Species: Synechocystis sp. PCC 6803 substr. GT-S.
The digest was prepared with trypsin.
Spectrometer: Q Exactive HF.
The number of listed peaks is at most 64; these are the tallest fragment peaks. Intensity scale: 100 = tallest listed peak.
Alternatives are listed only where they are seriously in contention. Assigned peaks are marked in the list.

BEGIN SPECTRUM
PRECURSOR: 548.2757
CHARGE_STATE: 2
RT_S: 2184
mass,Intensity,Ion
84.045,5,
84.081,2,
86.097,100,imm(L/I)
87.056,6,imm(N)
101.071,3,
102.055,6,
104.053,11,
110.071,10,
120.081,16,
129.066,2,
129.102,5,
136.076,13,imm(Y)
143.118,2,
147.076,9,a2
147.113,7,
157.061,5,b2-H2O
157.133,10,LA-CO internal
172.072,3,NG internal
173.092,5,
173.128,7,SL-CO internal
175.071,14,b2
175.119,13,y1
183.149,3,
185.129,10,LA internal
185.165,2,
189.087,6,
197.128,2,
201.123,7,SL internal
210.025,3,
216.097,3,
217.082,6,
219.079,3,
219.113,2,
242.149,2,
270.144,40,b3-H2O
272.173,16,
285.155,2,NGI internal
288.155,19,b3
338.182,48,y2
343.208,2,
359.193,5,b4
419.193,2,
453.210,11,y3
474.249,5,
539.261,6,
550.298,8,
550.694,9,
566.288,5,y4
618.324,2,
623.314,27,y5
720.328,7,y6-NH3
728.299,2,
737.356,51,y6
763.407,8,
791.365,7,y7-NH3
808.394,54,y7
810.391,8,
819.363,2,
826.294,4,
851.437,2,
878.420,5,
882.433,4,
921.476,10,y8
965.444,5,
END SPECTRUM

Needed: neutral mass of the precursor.
Applying (m/z − 1.00728) × 2 yields 1094.537 Da.

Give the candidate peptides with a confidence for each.
* SSLANGIDYR - 0.99

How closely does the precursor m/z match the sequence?
The theoretical value, m/z 548.2751, yields a relative error of +1.1 ppm.

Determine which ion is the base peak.
The signal at m/z 86.097 is annotated imm(L/I): the immonium ion of leucine or isoleucine.

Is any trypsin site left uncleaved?
None present.

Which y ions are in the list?
y1, y2, y3, y4, y5, y6, y7 and y8.